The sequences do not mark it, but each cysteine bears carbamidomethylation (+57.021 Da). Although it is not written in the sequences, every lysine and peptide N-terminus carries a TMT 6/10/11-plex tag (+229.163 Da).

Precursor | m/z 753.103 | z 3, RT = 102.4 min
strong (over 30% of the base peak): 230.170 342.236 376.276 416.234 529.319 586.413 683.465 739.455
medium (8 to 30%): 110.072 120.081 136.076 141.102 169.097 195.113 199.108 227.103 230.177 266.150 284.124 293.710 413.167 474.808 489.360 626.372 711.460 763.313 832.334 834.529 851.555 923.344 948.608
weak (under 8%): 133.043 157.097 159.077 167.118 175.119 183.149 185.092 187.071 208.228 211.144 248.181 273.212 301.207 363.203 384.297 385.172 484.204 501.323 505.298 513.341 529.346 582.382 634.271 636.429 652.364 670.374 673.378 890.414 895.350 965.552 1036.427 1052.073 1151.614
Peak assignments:
683.465: y4
416.234: b2
739.455: b5
342.236: y4^2+
376.276: y1
586.413: y3
529.319: b3
230.170: whole tag
474.808: y7^2+
626.372: b4
489.360: y2
227.103: internal PE
266.150: internal PPA
284.124: internal PEG
293.710: y3^2+
711.460: a5
195.113: internal PP
413.167: internal PEGE
199.108: internal PE-28
948.608: y7
834.529: y6-17
851.555: y6
169.097: internal PA
141.102: internal PA-28
501.323: a3
385.172: internal EASP
157.097: internal SP-28
167.118: internal PP-28
187.071: internal EG
363.203: internal PPAP
301.207: b1
183.149: internal IP-28
965.552: b7
211.144: internal IP
1151.614: b9
185.092: internal SP
273.212: a1
159.077: internal AS
484.204: internal PEGEA
Call: ADIPLPEGEASPPAPPLK
Conf.: firm
PTMs: only the fixed ones
Calculated mass: 2256.2771 Da
Bond coverage: 13 of 17
Residues the ladder does not order: P6-E7, G8-E9, A10-S11, P13-A14

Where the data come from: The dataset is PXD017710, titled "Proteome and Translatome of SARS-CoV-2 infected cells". Species of origin: Homo sapiens. Proteins were proteolysed with trypsin. The peptide ions were fragmented by HCD; the mass spectrometer was Q Exactive HF.